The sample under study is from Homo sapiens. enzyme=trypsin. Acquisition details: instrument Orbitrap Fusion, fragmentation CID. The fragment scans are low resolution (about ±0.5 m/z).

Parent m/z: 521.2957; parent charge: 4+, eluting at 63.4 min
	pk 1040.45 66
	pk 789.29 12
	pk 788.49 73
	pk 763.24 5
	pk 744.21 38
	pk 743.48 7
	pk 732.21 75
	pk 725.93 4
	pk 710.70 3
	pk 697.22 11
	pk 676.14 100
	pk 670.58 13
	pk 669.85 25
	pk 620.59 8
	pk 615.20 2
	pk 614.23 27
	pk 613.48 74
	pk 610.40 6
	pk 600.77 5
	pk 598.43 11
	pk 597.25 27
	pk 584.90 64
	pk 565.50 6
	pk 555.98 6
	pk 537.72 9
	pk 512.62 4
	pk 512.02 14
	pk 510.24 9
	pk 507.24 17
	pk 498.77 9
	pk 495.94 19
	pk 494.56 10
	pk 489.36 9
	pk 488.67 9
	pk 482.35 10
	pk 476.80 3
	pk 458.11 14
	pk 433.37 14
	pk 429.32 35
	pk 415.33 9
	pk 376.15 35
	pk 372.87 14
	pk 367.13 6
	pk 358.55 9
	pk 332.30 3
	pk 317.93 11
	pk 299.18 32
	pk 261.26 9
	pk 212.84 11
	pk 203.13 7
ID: [TMT6plex]-HMVFLGGAVLADIMK[TMT6plex] plus a sodium ion in place of a proton (+21.982 Da), site not determined (0.90)
Measured neutral mass: 2081.154 Da
Fragment ions: [(732.21, "b12++"), (613.48, "y10++"), (788.49, "b13++"), (1040.45, "y7"), (584.90, "y9++"), (744.21, "b4"), (376.15, "y1"), (429.32, "b5++"), (299.18, "b3++"), (597.25, "b3"), (669.85, "y11++"), (507.24, "y2"), (458.11, "b6++"), (372.87, "b4++"), (598.43, "b3 isotope"), (743.48, "y12++"), (367.13, "b1")]